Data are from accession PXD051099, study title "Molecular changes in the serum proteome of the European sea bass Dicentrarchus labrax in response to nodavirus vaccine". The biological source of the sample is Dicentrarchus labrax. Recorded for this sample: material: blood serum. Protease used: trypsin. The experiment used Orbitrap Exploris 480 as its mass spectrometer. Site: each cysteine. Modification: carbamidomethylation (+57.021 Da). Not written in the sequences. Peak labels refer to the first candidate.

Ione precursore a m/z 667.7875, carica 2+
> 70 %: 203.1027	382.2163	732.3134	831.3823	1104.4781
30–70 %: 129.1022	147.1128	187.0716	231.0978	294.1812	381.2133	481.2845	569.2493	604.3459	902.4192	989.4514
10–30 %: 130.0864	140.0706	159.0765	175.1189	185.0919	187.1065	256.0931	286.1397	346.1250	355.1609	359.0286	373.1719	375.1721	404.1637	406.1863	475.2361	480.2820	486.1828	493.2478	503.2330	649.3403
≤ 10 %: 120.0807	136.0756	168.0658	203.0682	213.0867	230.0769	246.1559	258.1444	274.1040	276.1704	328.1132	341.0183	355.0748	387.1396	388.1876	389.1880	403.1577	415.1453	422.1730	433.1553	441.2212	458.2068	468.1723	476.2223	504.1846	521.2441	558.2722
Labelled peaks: 175.1189 [y1] | 246.1559 [y2] | 406.1863 [y3] | 569.2493 [y4] | 732.3134 [y5] | 831.3823 [y6] | 902.4192 [y7] | 989.4514 [y8] | 1104.4781 [y9] | 231.0978 [b2] | 346.1250 [b3] | 433.1553 [b4] | 213.0867 [b2-H2O] | 328.1132 [b3-H2O] | 415.1453 [b4-H2O] | 486.1828 [b5-H2O] | 203.1027 [a2] | 159.0765 [internal-SA] | 203.0682 [internal-DS] | 256.0931 [internal-DSA-H2O] | 258.1444 [internal-SAV] | 274.1040 [internal-DSA] | 373.1719 [internal-DSAV] | 136.0756 [immonium Y]
Suggested sequence: TEDSAVYYCAR - 99%
Molecular formula: C56H83N15O21S; Calculated mass: 1333.5609 Da; Matched intensity: 48%; Bond coverage: 9 of 10; Neutral mass: 1333.560 Da